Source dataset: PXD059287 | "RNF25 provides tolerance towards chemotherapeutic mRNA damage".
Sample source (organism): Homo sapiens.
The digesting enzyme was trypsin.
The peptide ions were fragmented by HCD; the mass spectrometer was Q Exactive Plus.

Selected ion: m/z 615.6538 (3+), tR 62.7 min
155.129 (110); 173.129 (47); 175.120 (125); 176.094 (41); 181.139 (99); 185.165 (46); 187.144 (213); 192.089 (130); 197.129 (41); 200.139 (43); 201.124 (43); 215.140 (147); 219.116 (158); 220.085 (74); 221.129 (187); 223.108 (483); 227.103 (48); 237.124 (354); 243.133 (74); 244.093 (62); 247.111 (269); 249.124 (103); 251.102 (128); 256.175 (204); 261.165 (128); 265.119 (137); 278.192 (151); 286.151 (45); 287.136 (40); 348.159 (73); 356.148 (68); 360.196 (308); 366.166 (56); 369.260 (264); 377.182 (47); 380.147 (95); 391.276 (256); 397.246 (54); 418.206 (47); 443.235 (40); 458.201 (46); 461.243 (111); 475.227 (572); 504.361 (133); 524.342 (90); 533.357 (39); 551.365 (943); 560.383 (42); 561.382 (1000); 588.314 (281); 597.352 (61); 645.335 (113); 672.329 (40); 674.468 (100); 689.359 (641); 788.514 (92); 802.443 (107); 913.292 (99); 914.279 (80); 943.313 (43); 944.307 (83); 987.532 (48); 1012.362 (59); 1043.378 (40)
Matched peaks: 181.139 is y1+ +R(+6.02); 278.192 is y2+ +P; 391.276 is y3+ +L; 504.361 is y4+ +I; 561.382 is y5+ +G; 674.468 is y6+ +I; 788.514 is y7+ +N; 265.119 is b2+ +TY; 366.166 is b3+ +T; 261.165 is y2-NH3+; 247.111 is b2-H2O+; 348.159 is b3-H2O+; 237.124 is a2+; 287.136 is internal QGT; 377.182 is internal TFQ
Rank 1: TYTFQGTEENIGILPR(+6.02) (prob. 99%)
Precursor mass error: -0.9 ppm
Intensity explained: 30%
Backbone bonds with an ion: 9 of 15
Source protein: Kinesin-like protein KIF20B (KIF20B, Q96Q89)